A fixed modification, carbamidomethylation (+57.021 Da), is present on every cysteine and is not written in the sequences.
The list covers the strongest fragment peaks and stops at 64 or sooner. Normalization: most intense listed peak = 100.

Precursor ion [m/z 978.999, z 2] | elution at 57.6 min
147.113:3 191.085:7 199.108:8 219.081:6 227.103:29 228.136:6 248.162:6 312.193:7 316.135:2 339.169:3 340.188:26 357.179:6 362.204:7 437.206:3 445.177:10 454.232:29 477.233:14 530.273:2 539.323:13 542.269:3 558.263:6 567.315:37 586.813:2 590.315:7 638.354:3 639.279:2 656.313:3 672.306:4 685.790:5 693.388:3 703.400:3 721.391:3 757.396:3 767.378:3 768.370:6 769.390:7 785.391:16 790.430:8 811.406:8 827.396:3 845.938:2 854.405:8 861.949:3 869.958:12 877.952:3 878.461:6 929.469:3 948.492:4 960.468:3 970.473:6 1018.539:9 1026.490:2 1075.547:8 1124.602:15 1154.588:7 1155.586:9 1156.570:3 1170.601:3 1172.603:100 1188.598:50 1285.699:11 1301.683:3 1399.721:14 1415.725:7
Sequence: M(ox)APEINLPGPMSLIDNTK
Conf.: 99%
PTMs: oxidation on M1
Monoisotopic mass: 1955.9696 Da
Bonds covered: 15 of 17
From protein: Guanylate-binding protein 2 (GBP2, P32456)
Taxon: Homo sapiens
Measured neutral mass: 1955.983 Da
Assigned peaks: 147.113: y1, 191.085: a2, 199.108: int(PE-CO), 219.081: b2, 227.103: int(PE), 228.136: int(IN), 248.162: y2, 316.135: b3, 339.169: int(EIN-H2O), 340.188: int(PEI), 357.179: int(EIN), 362.204: y3, 445.177: b4, 454.232: int(PEIN), 477.233: y4, 558.263: b5, 567.315: int(PEINL), 586.813: y11++, 590.315: y5, 672.306: b6, 703.400: y6, 721.391: b7-CH4SO, 757.396: a7, 767.378: b7-H2O, 768.370: b7-NH3, 785.391: b7, 790.430: y7, 869.958: y16++, 970.473: precursor-NH3++, 1018.539: y9, 1075.547: y10, 1154.588: y11-H2O, 1155.586: y11-NH3, 1172.603: y11, 1285.699: y12, 1399.721: y13

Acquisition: The sample was prepared from Homo sapiens. Enzyme: trypsin. Fragmented using HCD.